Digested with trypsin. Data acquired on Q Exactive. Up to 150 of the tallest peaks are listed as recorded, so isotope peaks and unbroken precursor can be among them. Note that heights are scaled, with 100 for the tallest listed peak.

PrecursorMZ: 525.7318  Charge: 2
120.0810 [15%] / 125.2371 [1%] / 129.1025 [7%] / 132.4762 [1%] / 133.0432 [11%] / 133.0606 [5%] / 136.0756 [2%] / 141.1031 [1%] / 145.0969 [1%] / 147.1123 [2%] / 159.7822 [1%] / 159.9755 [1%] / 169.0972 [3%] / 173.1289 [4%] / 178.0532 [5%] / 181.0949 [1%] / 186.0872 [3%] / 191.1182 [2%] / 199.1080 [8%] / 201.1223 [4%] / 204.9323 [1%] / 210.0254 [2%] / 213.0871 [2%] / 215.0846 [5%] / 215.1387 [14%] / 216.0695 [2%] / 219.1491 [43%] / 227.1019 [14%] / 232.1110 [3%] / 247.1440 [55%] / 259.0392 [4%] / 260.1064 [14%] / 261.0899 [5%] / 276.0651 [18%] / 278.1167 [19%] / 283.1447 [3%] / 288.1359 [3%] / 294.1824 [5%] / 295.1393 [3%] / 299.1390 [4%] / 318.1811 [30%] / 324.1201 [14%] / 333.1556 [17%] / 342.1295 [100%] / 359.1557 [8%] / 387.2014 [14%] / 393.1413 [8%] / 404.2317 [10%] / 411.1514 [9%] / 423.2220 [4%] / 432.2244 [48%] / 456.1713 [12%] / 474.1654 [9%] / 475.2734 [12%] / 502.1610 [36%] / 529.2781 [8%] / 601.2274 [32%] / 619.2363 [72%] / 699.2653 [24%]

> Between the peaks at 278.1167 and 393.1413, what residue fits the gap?
Gap: 115.0246 | Match: aspartate (D) | Residue mass: 115.0269

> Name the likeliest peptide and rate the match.
VFANPEDC[Carbamidomethyl]V
Est. probability: 99%

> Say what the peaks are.
- y2 +C[Carbamidomethyl]V, 278.1167
- y3 +D, 393.1413
- y5 +PE, 619.2363
- b2 +VF, 247.1440
- b3 +A, 318.1811
- b4 +N, 432.2244
- b5 +P, 529.2781
- y2-H2O, 260.1064
- y5-H2O, 601.2274
- a2, 219.1491
- a4, 404.2317
- int. AN, 186.0872
- int. PE-CO, 199.1080
- int. PE, 227.1019
- int. DC[Carbamidomethyl], 276.0651
- int. PED-H2O, 324.1201
- int. FAN, 333.1556
- int. PED, 342.1295
- int. NPED, 456.1713
- int. PEDC[Carbamidomethyl], 502.1610
- imm F, 120.0810
- imm C(cam), 133.0432

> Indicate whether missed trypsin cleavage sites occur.
Zero.